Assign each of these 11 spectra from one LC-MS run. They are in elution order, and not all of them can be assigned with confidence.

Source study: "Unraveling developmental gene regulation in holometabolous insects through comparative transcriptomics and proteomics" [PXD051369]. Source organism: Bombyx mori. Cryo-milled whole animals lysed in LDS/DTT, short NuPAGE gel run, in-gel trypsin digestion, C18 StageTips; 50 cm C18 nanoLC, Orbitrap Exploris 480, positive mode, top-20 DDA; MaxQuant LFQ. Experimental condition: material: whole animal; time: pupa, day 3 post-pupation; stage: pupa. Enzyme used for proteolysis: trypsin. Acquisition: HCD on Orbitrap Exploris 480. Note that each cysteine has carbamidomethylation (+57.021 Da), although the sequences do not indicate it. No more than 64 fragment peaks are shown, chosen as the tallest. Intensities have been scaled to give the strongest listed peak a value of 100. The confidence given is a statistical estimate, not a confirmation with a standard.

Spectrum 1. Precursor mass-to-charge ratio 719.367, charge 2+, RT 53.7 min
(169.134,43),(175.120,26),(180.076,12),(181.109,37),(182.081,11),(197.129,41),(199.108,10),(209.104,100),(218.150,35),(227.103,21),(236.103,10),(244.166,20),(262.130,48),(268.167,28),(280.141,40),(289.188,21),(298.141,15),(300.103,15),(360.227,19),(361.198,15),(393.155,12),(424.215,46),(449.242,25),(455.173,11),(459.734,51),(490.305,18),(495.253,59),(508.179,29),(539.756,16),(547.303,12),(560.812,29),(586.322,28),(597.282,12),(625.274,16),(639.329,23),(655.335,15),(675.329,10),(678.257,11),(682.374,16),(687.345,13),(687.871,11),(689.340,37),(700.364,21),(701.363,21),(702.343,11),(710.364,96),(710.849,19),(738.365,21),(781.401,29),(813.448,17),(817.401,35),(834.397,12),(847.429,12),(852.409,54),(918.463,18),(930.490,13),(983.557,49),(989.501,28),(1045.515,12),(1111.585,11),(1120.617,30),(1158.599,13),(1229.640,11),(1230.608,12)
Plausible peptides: {"[+42.0106]-M[+15.9949]QHGLINPEAAAK": 0.45, "something else": 0.55}
Annotated peaks: y2 218.150; y3 289.188; PEA internal 298.141; b2-H2O 300.103; y4 360.227; b3 455.173; b9²⁺ 539.756; y11²⁺ 560.812; y6 586.322; a5 597.282; b5 625.274; y7 700.364; p-H2O²⁺ 710.364; p-NH3²⁺ 710.849; b6 738.365; y8 813.448; b7-H2O 834.397; b7 852.409; y10 983.557; y11 1120.617

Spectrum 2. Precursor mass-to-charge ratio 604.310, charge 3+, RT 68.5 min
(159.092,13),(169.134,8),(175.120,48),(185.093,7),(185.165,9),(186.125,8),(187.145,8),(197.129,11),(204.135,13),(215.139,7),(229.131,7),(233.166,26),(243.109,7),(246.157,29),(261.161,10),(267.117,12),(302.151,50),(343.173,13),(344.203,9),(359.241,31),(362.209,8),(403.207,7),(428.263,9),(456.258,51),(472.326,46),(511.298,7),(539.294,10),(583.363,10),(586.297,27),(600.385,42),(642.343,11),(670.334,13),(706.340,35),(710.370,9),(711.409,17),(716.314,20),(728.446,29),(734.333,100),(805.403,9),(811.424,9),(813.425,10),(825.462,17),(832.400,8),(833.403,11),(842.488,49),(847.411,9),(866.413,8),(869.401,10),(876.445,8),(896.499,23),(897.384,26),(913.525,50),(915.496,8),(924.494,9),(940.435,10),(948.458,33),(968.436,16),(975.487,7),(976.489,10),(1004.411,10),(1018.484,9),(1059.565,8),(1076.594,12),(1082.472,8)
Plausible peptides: {"RGEIM[+15.9949]MYANQQLLAR via the M+1 peak": 0.85, "RGEIMM[+15.9949]YANQQLLAR via the M+1 peak": 0.10}
Positional isomers that this scan does not fully resolve.
Monoisotopic mass: 1808.9026 Da | Share of listed intensity explained: 64% | Bond coverage: 12 of 14 | Residues whose order the peaks leave open: R1-E3
Annotated peaks (first sequence): y1 175.120; y2-NH3 229.131; NQ internal 243.109; y2 246.157; b5²⁺ 302.151; b3 343.173; y3 359.241; a4 428.263; b4 456.258; y4 472.326; b5-CH4SO 539.294; y5-NH3 583.363; y5 600.385; b6-CH4SO 670.334; a6 706.340; y6 728.446; b6 734.333; y7-NH3 825.462; b7-CH4SO 833.403; y7 842.488; y8-NH3 896.499; y8 913.525; a8 940.435; b8 968.436; b9-CH4SO 1018.484; y9-NH3 1059.565; y9 1076.594; b9 1082.472

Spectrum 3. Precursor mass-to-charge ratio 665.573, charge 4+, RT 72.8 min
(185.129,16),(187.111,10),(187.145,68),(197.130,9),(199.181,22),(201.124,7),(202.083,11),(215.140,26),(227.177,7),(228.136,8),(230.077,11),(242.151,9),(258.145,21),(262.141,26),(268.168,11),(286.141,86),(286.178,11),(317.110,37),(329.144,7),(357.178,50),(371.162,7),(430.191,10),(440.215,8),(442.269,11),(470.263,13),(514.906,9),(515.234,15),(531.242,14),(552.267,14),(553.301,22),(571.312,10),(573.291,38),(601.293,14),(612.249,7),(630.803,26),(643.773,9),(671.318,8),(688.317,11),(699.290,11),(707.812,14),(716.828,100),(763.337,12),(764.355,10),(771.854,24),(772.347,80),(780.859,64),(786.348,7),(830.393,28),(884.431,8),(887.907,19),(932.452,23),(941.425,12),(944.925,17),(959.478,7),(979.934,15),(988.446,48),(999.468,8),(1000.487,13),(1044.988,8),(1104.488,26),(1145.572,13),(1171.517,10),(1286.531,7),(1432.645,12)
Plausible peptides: {"DGLALTLSNDVQGDDGRPAYGD[-18.0106]GKDK": 0.80, "DGLALTLSNDVQGDDGRPAYGDGKD[-18.0106]K": 0.05, "something else": 0.15}
Positional isomers that this scan does not fully resolve.
Annotated peaks (first sequence): LA internal 185.129; LT-CO internal 187.145; LT-H2O internal 197.130; LS internal 201.124; SN internal 202.083; LT internal 215.140; VQ internal 228.136; ND internal 230.077; GLA internal 242.151; a3 258.145; y2 262.141; ALT-H2O internal 268.168; b3 286.141; ALT internal 286.178; SND internal 317.110; NDV internal 329.144; b4 357.178; a5 442.269; b5 470.263; b6-H2O 553.301; b6 571.312; y11²⁺ 573.291; y6 601.293; y12²⁺ 630.803; y13²⁺ 688.317; y14²⁺ 716.828; y7 764.355; y15-H2O²⁺ 771.854; y15-NH3²⁺ 772.347; y15²⁺ 780.859; y16²⁺ 830.393; y17²⁺ 887.907; y9 932.452; y18²⁺ 944.925; y19-NH3²⁺ 979.934; y19²⁺ 988.446; y20²⁺ 1044.988; y11 1145.572; y14 1432.645

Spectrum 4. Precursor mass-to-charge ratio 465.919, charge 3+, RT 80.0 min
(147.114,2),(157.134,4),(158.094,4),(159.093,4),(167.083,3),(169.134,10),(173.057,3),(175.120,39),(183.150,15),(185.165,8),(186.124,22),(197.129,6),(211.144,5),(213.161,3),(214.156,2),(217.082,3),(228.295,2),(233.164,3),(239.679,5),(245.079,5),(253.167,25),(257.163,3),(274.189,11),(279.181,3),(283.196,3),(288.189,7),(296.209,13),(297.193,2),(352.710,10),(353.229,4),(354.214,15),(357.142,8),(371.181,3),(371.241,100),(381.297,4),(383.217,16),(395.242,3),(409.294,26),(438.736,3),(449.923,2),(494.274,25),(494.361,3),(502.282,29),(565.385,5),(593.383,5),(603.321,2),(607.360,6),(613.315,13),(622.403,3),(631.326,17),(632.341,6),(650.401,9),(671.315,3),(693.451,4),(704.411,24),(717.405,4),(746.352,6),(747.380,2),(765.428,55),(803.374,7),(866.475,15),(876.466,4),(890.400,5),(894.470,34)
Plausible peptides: {"[+26.0157]-IRLPSGDEMPVR": 0.90}
Monoisotopic mass: 1394.7340 Da | Share of listed intensity explained: 77% | Bond coverage: 10 of 11 | Residues whose order the peaks leave open: I1-R2
Annotated peaks: y1-NH3 158.094; PV-CO internal 169.134; GD internal 173.057; y1 175.120; LP-CO internal 183.150; y3²⁺ 186.124; PV internal 197.129; LP internal 211.144; DE-CO internal 217.082; DE internal 245.079; y2-NH3 257.163; y2 274.189; b2-NH3 279.181; b5-H2O²⁺ 288.189; b2 296.209; b5²⁺ 297.193; y3-H2O 353.229; y3-NH3 354.214; PSGD internal 357.142; y3 371.241; a3 381.297; b7²⁺ 383.217; b3 409.294; b8-H2O²⁺ 438.736; y4 502.282; a5 565.385; b5 593.383; y5-H2O 613.315; a6 622.403; y5 631.326; b6 650.401; y6 746.352; b7 765.428; y7 803.374; a8 866.475; b8-H2O 876.466; y8 890.400; b8 894.470

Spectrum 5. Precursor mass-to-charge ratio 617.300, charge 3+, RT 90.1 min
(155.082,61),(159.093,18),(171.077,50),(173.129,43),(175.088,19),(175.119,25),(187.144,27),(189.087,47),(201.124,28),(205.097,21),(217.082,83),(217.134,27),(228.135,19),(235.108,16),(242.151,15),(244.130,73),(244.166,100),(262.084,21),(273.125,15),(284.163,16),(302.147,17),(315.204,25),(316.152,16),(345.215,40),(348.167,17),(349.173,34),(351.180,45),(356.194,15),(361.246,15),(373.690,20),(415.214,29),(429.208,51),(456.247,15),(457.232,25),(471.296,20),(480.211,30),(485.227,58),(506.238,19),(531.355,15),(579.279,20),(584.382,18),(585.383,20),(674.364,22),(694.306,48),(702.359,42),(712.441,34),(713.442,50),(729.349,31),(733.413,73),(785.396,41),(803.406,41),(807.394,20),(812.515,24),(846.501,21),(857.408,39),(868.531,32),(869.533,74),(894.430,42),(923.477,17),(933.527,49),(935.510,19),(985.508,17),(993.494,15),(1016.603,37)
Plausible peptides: no confident match

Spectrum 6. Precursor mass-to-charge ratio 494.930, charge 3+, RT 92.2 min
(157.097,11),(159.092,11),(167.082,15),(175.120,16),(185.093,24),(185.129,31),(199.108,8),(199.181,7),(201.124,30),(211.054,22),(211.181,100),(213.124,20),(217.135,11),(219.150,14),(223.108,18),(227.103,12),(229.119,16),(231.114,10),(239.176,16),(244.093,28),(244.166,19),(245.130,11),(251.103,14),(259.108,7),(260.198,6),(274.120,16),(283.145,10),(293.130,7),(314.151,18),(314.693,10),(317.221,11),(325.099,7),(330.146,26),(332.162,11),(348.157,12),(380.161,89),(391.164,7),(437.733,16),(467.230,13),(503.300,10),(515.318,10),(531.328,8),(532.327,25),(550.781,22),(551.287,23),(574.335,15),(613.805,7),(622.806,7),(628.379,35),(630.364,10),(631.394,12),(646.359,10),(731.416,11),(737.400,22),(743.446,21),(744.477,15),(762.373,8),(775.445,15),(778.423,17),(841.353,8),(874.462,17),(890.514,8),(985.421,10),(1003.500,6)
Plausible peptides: {"[+26.0157]-VIGSPEHYAWGIK": 0.80, "something else": 0.20}
Annotated peaks: imm. W 159.092; a2 211.181; b2 239.176; y2 260.198; y3 317.221; y7²⁺ 437.733; y4 503.300; y9²⁺ 550.781; y9²⁺ iso1 551.287; y5 574.335; y11-H2O²⁺ 613.805; y11²⁺ 622.806; y6 737.400; y7 874.462; y8 1003.500

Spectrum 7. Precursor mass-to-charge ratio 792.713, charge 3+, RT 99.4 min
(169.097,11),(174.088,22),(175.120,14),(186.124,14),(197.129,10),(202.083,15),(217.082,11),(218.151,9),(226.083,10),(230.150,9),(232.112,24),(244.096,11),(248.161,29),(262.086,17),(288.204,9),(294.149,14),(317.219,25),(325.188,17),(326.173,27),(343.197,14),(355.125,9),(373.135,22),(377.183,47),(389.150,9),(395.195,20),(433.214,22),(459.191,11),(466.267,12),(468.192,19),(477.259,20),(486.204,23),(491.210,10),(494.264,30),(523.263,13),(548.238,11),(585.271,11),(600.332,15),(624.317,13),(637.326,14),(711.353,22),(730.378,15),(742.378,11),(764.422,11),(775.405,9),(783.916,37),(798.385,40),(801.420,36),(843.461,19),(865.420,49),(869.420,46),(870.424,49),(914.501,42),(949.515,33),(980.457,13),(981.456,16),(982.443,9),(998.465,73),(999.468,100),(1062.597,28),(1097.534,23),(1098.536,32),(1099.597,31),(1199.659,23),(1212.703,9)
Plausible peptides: no reliable match

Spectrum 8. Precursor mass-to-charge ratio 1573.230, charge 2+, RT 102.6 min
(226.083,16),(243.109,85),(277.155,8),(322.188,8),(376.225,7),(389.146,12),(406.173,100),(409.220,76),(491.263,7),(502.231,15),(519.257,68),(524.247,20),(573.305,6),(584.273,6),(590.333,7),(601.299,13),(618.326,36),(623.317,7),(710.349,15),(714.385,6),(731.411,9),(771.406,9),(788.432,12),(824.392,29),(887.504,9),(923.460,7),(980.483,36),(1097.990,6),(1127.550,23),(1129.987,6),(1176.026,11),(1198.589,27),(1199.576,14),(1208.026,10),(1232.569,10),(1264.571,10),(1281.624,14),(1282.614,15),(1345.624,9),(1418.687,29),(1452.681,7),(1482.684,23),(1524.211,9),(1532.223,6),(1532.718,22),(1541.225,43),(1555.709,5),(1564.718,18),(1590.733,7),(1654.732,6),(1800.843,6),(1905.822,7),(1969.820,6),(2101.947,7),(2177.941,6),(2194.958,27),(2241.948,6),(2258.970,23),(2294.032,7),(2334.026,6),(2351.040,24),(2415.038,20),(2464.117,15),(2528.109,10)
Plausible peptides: {"NQYLVLGVGTNW[+31.9898]NGDHM[+15.9949]AFGVNSVDSFR": 0.85, "something else": 0.15}
Monoisotopic mass: 3144.4359 Da | Share of listed intensity explained: 88% | Bond coverage: 20 of 27 | Residues whose order the peaks leave open: N1-Q2, G9-N13, G14-D15, F27-R28
Annotated peaks: b2-NH3 226.083; b2 243.109; YL internal 277.155; y2 322.188; YLV internal 376.225; b3-NH3 389.146; b3 406.173; y3 409.220; a4 491.263; b4-NH3 502.231; b4 519.257; y4 524.247; a5 590.333; b5-NH3 601.299; b5 618.326; y5 623.317; y6 710.349; b6-NH3 714.385; b6 731.411; b7-NH3 771.406; b7 788.432; y7 824.392; b8 887.504; y8 923.460; y9 980.483; y20-CH4SO²⁺ 1097.990; y10 1127.550; y20²⁺ 1129.987; y22-CH4SO²⁺ 1176.026; y11 1198.589; y22²⁺ 1208.026; y23-CH4SO²⁺ 1232.569; y23²⁺ 1264.571; y12-CH4SO 1281.624; y12 1345.624; y13-CH4SO 1418.687; y13 1482.684; p-CH4SO²⁺ 1541.225; p-NH3²⁺ 1564.718; y15-CH4SO 1590.733; y15 1654.732; b16 1800.843; y17-NH3 1969.820; y20-CH4SO 2194.958; y20-NH3 2241.948; y20 2258.970; y21-CH4SO 2294.032; y22-CH4SO 2351.040; y22 2415.038

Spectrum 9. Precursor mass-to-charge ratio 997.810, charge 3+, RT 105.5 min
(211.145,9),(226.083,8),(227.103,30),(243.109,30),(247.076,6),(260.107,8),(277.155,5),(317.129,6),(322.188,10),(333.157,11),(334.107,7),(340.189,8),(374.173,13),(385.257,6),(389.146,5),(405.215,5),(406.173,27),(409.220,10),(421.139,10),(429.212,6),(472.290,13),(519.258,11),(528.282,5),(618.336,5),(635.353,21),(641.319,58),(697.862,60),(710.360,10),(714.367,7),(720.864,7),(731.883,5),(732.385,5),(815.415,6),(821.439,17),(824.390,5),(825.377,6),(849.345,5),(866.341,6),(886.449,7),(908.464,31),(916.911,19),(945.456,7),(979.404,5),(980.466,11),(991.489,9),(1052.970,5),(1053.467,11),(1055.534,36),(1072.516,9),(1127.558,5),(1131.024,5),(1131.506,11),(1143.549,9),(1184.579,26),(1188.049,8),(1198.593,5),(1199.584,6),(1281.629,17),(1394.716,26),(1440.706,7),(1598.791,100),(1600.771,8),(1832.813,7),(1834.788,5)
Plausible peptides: {"NQYLVLGVGTNPN[-17.0265]GDHMAFGVNSVDSFR": 0.65, "something else": 0.35}
Annotated peaks: b2-NH3 226.083; b2 243.109; y2 322.188; b3-NH3 389.146; QYL internal 405.215; b3 406.173; y3 409.220; b4 519.258; b5 618.336; y6 710.360; y7 824.390; y17²⁺ 916.911; y9 980.466; y20²⁺ 1052.970; y20²⁺ iso1 1053.467; y10 1127.558; y22²⁺ 1131.024; y11 1198.593; y17 1832.813

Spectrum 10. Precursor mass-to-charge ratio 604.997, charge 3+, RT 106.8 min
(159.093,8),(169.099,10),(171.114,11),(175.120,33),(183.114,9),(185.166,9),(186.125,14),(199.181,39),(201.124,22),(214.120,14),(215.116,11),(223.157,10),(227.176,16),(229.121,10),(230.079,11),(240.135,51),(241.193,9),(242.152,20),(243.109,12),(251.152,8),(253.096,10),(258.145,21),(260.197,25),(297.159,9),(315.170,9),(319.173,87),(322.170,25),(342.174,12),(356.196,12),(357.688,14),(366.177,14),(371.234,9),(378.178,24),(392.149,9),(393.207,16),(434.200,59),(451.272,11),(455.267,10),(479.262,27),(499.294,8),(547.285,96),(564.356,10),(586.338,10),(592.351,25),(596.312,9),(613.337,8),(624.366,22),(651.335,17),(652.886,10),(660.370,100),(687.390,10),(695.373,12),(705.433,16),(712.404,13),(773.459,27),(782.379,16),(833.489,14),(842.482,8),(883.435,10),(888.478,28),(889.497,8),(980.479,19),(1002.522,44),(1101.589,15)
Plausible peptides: {"GSIIQNVVNN[+0.9840]LIIDGSR": 0.90, "GSIIQNVVN[+0.9840]NLIIDGSR": 0.05}
Positional isomers that this scan does not fully resolve.
Monoisotopic mass: 1811.9741 Da | Share of listed intensity explained: 66% | Bond coverage: 13 of 16 | Residues whose order the peaks leave open: G1-I3, G15-S16
Annotated peaks (first sequence): y1 175.120; SI-H2O internal 183.114; NV-CO internal 186.125; II-CO internal 199.181; SI internal 201.124; NV internal 214.120; QN-CO internal 215.116; II internal 227.176; N[+0.9840]L internal 229.121; NN[+0.9840] internal 230.079; b3-H2O 240.135; IQ internal 242.152; QN internal 243.109; b3 258.145; y3 319.173; y6-NH3²⁺ 322.170; IQN internal 356.196; b4 371.234; y4 434.200; IQNV internal 455.267; b5 499.294; y5 547.285; b6-NH3 596.312; b6 613.337; y6 660.370; b7-NH3 695.373; b7 712.404; y7 773.459; y8 888.478; y9 1002.522; y10 1101.589

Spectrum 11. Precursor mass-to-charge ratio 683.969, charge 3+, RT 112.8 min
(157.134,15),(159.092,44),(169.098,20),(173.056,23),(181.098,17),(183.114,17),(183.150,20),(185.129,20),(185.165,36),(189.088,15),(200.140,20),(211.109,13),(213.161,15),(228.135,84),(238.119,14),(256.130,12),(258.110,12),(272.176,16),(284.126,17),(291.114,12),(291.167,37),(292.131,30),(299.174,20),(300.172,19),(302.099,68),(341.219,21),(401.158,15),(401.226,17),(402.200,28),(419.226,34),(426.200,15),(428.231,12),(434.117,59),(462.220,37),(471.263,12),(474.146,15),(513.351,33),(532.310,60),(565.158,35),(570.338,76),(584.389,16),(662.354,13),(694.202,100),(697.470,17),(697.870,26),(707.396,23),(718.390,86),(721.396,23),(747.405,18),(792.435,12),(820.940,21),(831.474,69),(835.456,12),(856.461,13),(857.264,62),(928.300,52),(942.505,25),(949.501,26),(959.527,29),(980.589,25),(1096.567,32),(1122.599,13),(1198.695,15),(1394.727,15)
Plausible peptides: {"[+27.9949]-MNCMEYAYQLWLQGSK": 0.90}
Monoisotopic mass: 2048.8794 Da | Share of listed intensity explained: 46% | Bond coverage: 11 of 15 | Residues whose order the peaks leave open: M1-C3, G14-K16
Annotated peaks: imm. W 159.092; LW-CO internal 272.176; y3 291.167; YQ internal 292.131; LQG internal 299.174; LW internal 300.172; y4-NH3 402.200; y4 419.226; QLW internal 428.231; b3 434.117; y8-H2O²⁺ 471.263; y5 532.310; b4 565.158; b5 694.202; y6 718.390; y7 831.474; b6 857.264; b7 928.300; y8-NH3 942.505; y8 959.527; y9 1122.599